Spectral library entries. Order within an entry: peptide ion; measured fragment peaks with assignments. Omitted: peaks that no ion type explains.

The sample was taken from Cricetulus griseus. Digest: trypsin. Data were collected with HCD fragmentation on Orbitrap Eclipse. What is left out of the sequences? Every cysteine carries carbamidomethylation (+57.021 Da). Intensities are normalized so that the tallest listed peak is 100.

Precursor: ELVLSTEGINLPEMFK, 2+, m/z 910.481
1. 147.113	7 y(1)
2. 185.165	8 int. LV-CO
3. 201.124	6 int. LS
4. 213.160	9 int. LV
5. 215.139	29 a(2)
6. 225.124	6 b(2)-H2O
7. 228.134	6 int. IN
8. 243.134	84 b(2)
9. 294.181	12 y(2)
10. 324.192	19 b(3)-H2O
11. 342.203	62 b(3)
12. 425.223	9 y(3)
13. 437.276	7 b(4)-H2O
14. 455.287	10 b(4)
15. 524.309	11 b(5)-H2O
16. 651.318	100 y(5)
17. 754.403	5 b(7)-H2O
18. 764.402	14 y(6)
19. 878.445	40 y(7)
20. 991.530	14 y(8)
21. 1048.550	63 y(9)
22. 1169.637	6 b(11)
23. 1177.591	30 y(10)
24. 1278.639	38 y(11)
25. 1348.655	5 y(12)-NH3
26. 1365.671	85 y(12)
27. 1478.755	39 y(13)
28. 1577.813	6 y(14)
Certainty: secure, 99%